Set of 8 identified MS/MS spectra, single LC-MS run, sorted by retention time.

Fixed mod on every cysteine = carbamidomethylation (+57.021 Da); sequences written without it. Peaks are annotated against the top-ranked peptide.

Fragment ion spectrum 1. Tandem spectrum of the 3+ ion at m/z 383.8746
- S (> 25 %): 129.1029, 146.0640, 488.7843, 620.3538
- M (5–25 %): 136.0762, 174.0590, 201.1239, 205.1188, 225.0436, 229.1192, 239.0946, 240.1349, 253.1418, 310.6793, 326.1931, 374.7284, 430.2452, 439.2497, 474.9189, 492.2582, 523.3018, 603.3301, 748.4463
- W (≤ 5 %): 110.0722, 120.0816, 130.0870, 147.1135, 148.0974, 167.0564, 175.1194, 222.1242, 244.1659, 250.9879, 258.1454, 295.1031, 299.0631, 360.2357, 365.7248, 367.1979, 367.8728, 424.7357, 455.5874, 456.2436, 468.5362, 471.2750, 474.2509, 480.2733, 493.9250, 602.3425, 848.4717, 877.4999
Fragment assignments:
ion	m/z
y1+ +K	147.1135
y3+ +GR	360.2357
y4+ +Y	523.3018
y5+ +P	620.3538
y5++	310.6793
y6+ +K	748.4463
y6++	374.7284
y7+ +E	877.4999
y7++	439.2497
y8++ +V	488.7843
y8+++	326.1931
b1+ +(+42.01)-M	174.0590
y1-H2O+	129.1029
y1-NH3+	130.0870
y5-NH3+	603.3301
y7-H2O++	430.2452
y8-NH3++	480.2733
a1+	146.0640
internal-VE-CO	201.1239
internal-VE	229.1192
internal-EK-H2O	240.1349
internal-EK	258.1454
internal-PYGR	474.2509
imm. Y	136.0762
Rank 1: (+42.01)-MVEKPYGRK 99%
Elemental formula: C51H84N14O14S; Precursor mass error: +0.7 ppm

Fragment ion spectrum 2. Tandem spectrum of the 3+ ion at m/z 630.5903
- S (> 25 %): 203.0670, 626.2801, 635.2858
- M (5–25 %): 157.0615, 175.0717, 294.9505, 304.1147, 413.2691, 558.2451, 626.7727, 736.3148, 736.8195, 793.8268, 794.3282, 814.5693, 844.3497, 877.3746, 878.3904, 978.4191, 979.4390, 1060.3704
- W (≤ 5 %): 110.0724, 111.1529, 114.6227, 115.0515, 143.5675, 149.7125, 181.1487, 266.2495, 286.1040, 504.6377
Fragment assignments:
ion	m/z
y7+	877.3746
y8+ +T	978.4191
y9++ +H	558.2451
y11++ +PG	635.2858
y13++ +SD	736.3148
y14++ +D	793.8268
y15++ +T	844.3497
b2+ +SD	203.0670
b3+ +T	304.1147
y11-H2O++	626.2801
y11-NH3++	626.7727
b3-H2O+	286.1040
a2+	175.0717
imm. H	110.0724
Rank 1: SDTDSDPGHTSENWGER 90%
Elemental formula: C75H108N24O34; Precursor mass error: +1.6 ppm

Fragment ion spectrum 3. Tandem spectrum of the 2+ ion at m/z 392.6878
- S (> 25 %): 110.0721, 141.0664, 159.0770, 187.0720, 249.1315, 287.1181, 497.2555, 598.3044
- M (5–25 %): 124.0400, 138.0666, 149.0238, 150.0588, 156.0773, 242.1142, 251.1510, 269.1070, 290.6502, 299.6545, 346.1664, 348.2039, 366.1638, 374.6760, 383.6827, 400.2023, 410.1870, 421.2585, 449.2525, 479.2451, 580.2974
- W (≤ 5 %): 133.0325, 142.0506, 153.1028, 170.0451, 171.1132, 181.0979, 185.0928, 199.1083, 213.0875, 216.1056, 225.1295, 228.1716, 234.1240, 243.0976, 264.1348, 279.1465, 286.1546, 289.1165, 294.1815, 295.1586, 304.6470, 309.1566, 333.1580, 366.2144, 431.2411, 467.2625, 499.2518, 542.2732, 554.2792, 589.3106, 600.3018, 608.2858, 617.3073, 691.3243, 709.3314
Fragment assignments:
ion	m/z
y1+ +M	150.0588
y2+ +H	287.1181
y3+ +L	400.2023
y4+ +P	497.2555
y4++	249.1315
y5+ +T	598.3044
y5++	299.6545
b2+ +GE	187.0720
y2-H2O+	269.1070
y4-H2O+	479.2451
y5-H2O+	580.2974
y5-H2O++	290.6502
y6-H2O+	709.3314
b6-H2O+	617.3073
b6-H2O++	309.1566
a2+	159.0770
precursor-H2O++	383.6827
internal-TP-CO	171.1132
internal-TP-H2O	181.0979
internal-TP	199.1083
internal-LH	251.1510
internal-PLH	348.2039
internal-TPLH	449.2525
imm. H	110.0721
Rank 1: GETPLHM 98%
Elemental formula: C33H53N9O11S; Precursor mass error: +3.2 ppm

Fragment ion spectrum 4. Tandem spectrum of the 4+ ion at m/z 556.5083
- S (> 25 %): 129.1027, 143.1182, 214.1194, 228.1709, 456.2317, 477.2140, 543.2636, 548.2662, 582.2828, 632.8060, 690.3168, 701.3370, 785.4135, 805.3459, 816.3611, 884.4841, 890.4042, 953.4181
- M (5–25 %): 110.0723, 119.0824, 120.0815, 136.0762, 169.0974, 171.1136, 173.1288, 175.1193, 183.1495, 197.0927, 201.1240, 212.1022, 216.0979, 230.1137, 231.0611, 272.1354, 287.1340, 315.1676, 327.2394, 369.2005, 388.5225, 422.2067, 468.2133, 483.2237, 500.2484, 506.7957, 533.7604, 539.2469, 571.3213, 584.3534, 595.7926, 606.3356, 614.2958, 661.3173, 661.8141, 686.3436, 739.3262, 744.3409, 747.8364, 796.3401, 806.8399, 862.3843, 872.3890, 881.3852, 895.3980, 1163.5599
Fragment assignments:
ion	m/z
y1+ +R	175.1193
y3+ +GH	369.2005
y4+ +S	456.2317
y5+ +S	543.2636
y5++	272.1354
y6+ +A	614.2958
y7+ +S	701.3370
y8+ +D	816.3611
y9+ +H	953.4181
y9++	477.2140
y10++ +L	533.7604
y11+ +P	1163.5599
y11++	582.2828
y11+++	388.5225
y12++ +T	632.8060
y12+++	422.2067
y13++ +D	690.3168
y14++ +D	747.8364
y15++ +D	805.3459
y17++ +GL	890.4042
b2+ +VN	214.1194
b3+ +T	315.1676
b5+ +QG	500.2484
y9-H2O++	468.2133
y14-NH3++	739.3262
y17-H2O++	881.3852
b2-NH3+	197.0927
b5-NH3+	483.2237
b15-NH3++	796.3401
internal-GL-CO	143.1182
internal-GL	171.1136
internal-TQ-H2O	212.1022
internal-NT	216.0979
internal-TQ	230.1137
internal-DD	231.0611
internal-TQG	287.1340
imm. H	110.0723
Rank 1: VNTQGLDDDTPLHDSASSGHR with an M+1 precursor 90%
Elemental formula: C89H140N30O37

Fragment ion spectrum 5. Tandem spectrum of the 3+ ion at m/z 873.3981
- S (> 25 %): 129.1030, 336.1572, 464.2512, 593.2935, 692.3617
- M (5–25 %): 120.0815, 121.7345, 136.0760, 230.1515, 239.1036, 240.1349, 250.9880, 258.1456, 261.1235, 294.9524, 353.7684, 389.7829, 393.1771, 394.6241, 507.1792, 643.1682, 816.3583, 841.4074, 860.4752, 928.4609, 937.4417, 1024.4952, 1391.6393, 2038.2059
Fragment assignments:
ion	m/z
y2+ +YG	239.1036
y3+ +P	336.1572
y4+ +K	464.2512
y5+ +E	593.2935
y6+ +V	692.3617
y8+ +NM	937.4417
y9+ +S	1024.4952
b4+	393.1771
b13+	1391.6393
internal-TK	230.1515
internal-EK-H2O	240.1349
internal-EK	258.1456
internal-PY	261.1235
imm. F	120.0815
imm. Y	136.0760
Rank 1: SGFTKPIQSENSDSDSNMVEKPYG with an M+1 precursor 90%
Elemental formula: C110H169N29O43S

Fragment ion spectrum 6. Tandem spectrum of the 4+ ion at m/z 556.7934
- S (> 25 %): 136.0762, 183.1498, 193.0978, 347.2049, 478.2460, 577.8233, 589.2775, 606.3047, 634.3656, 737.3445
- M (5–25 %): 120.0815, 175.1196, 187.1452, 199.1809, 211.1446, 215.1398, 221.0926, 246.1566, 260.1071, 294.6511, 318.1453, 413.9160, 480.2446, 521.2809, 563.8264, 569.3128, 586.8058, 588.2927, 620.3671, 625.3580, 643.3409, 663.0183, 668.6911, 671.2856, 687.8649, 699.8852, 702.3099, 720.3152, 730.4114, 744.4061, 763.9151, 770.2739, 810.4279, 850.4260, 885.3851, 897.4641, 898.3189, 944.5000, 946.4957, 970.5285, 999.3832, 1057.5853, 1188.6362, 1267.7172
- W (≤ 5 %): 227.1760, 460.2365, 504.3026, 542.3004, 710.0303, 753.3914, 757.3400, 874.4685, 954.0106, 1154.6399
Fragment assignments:
ion	m/z
y1+ +R	175.1196
y2+ +A	246.1566
y3+ +T	347.2049
y4+ +M	478.2460
y5+ +Q	606.3047
y6+ +M	737.3445
y7+ +L	850.4260
y15++	897.4641
y16++ +L	954.0106
y17+++ +P	668.6911
b2+ +GY	221.0926
b3+ +P	318.1453
b12++	687.8649
b13++ +L	744.4061
y4-H2O+	460.2365
y5-H2O+	588.2927
y5-NH3+	589.2775
y5-H2O++	294.6511
y6-NH3+	720.3152
y8-NH3+	946.4957
b9-H2O++	521.2809
a2+	193.0978
internal-PL-CO	183.1498
internal-LL-CO	199.1809
internal-PL	211.1446
internal-LL	227.1760
internal-QM	260.1071
imm. Y	136.0762
Rank 1: GYPLSERKQMALLMQMTAR 99%
Elemental formula: C95H162N28O27S3; Precursor mass error: +5.3 ppm

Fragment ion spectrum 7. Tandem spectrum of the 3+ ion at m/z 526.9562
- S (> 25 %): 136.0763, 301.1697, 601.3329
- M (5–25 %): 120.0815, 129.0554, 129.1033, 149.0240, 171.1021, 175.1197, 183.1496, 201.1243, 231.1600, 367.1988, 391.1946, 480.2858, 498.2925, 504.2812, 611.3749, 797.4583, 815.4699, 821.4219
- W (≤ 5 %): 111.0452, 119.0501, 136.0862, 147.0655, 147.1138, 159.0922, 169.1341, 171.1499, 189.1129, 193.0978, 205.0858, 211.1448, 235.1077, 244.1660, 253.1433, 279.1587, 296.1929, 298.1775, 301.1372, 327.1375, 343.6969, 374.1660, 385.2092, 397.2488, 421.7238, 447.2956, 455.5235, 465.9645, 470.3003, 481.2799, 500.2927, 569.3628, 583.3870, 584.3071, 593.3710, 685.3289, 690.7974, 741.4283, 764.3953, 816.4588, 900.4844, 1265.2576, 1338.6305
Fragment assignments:
ion	m/z
y1+ +R	175.1197
y3+ +SE	391.1946
y4+ +L	504.2812
y5+ +P	601.3329
y5++	301.1697
y6+ +Y	764.3953
y7+ +G	821.4219
b3+ +TPV	298.1775
b4+ +S	385.2092
b5+ +I	498.2925
b6+ +L	611.3749
b8+ +FG	815.4699
y3-NH3+	374.1660
y5-NH3+	584.3071
b4-H2O+	367.1988
b5-H2O+	480.2858
b6-H2O+	593.3710
b8-H2O+	797.4583
a5+	470.3003
a6+	583.3870
internal-PL-CO	183.1496
internal-SI	201.1243
internal-PL	211.1448
internal-PVSI	397.2488
imm. F	120.0815
imm. Y	136.0763
Rank 1: TPVSILFGYPLSER 98%
Elemental formula: C74H115N17O21; Precursor mass error: +0.9 ppm

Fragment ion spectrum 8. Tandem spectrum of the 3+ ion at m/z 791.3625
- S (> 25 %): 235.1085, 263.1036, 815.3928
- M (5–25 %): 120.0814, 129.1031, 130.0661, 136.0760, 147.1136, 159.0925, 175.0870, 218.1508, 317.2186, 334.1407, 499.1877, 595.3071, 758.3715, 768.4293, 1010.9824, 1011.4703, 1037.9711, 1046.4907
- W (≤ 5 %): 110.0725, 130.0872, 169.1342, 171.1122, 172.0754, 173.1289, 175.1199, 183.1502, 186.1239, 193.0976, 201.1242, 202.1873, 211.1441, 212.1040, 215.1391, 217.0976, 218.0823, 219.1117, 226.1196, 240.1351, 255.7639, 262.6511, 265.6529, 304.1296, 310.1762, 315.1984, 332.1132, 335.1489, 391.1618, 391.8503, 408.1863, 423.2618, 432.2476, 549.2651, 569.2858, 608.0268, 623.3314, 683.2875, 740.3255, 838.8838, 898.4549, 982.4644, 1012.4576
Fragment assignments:
ion	m/z
y1+ +K	147.1136
y2+ +A	218.1508
y3+ +V	317.2186
y4+ +D	432.2476
y5+ +Y	595.3071
y6+ +Y	758.3715
y7+ +G	815.3928
y1-H2O+	129.1031
y1-NH3+	130.0872
y2-NH3+	201.1242
imm. H	110.0725
imm. F	120.0814
imm. Y	136.0760
imm. W	159.0925
Rank 1: (+43.01)-FAGWTALHEACNRGYYDVAK 90%
Elemental formula: C106H150N30O31S; Precursor mass error: -6.2 ppm

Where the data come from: Organism: Homo sapiens. The spectra were recorded with HCD fragmentation.